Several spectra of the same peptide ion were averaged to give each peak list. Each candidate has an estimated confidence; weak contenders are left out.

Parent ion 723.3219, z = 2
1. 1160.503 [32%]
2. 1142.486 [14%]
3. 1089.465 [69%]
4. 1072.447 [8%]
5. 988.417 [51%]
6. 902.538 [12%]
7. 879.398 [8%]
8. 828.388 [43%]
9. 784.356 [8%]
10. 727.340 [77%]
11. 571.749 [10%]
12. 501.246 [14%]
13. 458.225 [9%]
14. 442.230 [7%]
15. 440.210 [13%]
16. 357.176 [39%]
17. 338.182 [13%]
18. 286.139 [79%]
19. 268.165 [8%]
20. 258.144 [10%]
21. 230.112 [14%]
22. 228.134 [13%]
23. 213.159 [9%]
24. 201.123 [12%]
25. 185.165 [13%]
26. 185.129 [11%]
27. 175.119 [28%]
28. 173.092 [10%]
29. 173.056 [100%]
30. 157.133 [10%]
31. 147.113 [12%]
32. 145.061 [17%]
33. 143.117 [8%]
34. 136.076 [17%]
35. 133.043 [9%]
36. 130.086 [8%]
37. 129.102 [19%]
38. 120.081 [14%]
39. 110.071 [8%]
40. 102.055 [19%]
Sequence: (+43.01)-ELATC(+57.02)TPEYYR (prob. 0.99)
Mods: carbamylation on the N-terminus and carbamidomethylation on C5 | Share of listed intensity explained: 80% | Source protein: Leucine--tRNA ligase (leuS, P07813)
Identified fragments: 173.056 b1; 286.139 b2; 727.340 y5; 1089.465 y8; 988.417 y7; 828.388 y6; 357.176 b3; 1160.503 y9; 175.119 y1; 102.055 imm. E; 145.061 a1; 136.076 imm. Y; 1142.486 y9-18; 501.246 y3; 338.182 y2; 440.210 b4-18; 185.129 internal LA; 173.092 internal AT; 571.749 y9-18^2; 157.133 internal LA-28; 258.144 a2; 458.225 b4; 133.043 imm. C(cam); 1072.447 y8-17

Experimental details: Sample source (organism): Escherichia coli. Fragmentation was carried out by HCD.